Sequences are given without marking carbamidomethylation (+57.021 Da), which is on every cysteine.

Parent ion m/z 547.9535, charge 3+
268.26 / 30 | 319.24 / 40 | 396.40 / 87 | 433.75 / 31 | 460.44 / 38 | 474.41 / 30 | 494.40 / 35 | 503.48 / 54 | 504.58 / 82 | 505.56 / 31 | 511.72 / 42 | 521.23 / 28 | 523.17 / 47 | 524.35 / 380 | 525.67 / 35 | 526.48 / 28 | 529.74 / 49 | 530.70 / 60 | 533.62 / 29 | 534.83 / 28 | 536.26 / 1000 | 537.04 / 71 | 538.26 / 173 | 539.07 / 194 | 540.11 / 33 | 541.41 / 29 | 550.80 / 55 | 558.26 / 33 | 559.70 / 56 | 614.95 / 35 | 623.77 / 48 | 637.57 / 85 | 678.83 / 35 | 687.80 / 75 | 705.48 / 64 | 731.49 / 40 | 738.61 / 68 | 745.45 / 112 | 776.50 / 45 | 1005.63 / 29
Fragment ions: 268.26 = y2 +SR[Label:13C(6)], 396.40 = y3 +Q, 524.35 = y4 +Q, 637.57 = y5 +L, 738.61 = y6 +T, 705.48 = b5, 776.50 = b6 +A, 1005.63 = b8 +QT, 503.48 = b8^2, 731.49 = b12^2, 460.44 = y8-H2O^2, 745.45 = y12-H2O^2, 541.41 = b4-NH3
Sequences that fit:
- K[Label:13C(6)]YEMFAQTLQQSR[Label:13C(6)] (almost certain, 99%)
Molecular formula: C59[13C]12H112N20O22S | Calculated mass: 1640.8383 Da | Precursor error: +0.2 ppm | Share of listed intensity explained: 31% | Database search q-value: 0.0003 | Protein: Transitional endoplasmic reticulum ATPase (Vcp, Q01853) | Residues: 754-766 | Organism: Mus musculus | Order not shown by the fragments: K1-F5

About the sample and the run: Species sampled: Mus musculus. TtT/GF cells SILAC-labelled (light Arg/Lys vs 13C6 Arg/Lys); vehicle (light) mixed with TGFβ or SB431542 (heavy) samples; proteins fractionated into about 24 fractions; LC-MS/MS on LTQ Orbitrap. Sample conditions: strain: TtT/GF; material: cultured cells; silac mix: vehicle (light) and SB431542 TGFβ receptor I inhibitor (heavy); fraction: fraction 15. Cleaved with trypsin. Data were collected on LTQ Orbitrap. Fragment m/z values are accurate only to about 0.5.